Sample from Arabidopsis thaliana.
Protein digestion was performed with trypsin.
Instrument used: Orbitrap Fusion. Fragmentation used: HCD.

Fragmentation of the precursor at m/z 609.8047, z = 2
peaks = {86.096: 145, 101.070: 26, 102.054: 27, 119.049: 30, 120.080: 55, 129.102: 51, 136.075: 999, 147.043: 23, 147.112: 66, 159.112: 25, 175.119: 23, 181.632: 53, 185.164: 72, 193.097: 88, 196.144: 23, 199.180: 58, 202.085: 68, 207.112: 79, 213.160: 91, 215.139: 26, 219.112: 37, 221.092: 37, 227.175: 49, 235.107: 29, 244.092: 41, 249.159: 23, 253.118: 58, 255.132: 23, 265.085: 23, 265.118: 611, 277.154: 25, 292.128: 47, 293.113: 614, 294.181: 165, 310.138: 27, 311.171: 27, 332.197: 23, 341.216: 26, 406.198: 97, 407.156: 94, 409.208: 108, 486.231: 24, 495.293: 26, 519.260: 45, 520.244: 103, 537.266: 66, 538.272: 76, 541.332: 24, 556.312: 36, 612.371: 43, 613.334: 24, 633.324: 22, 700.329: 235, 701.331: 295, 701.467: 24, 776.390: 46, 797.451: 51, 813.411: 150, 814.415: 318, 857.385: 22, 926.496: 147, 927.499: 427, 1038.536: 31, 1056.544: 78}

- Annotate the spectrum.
  y1	147.112
y2	294.181
y3	409.208
y4	537.266
y5	700.329
y6	813.411
y7	926.496
b2	293.113
b3	406.198
y1-H2O	129.102
y2-NH3	277.154
y4-H2O	519.260
y4-NH3	520.244
a2	265.118
int. IL-CO	199.180
int. IL	227.175
int. QD	244.092
int. YQ	292.128
int. YQD	407.156
imm(L/I)	86.096
imm(Q)	101.070
imm(E)	102.054
imm(F)	120.080
imm(Y)	136.075

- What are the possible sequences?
  YEILYQDFK
Certainty: firm